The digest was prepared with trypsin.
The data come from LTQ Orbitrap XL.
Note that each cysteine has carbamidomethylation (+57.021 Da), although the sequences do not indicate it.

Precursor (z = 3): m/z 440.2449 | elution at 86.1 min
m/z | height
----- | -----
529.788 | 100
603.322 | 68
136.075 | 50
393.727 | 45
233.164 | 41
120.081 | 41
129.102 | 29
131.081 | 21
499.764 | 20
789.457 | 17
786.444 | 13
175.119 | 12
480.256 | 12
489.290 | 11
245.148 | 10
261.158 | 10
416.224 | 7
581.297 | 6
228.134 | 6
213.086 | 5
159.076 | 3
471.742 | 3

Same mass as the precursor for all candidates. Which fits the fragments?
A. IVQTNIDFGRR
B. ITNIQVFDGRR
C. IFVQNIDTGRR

C

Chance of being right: 99%
Labelled peaks: {"y9^2": 529.788, "y10^2": 603.322, "a2": 233.164, "imm(F)": 120.081, "int(TG-28)": 131.081, "y1": 175.119, "y8^2": 480.256, "y4": 489.290, "y4^2": 245.148, "b2": 261.158, "y7^2": 416.224, "int(VQ)": 228.134, "int(TG)": 159.076, "y8-17^2": 471.742}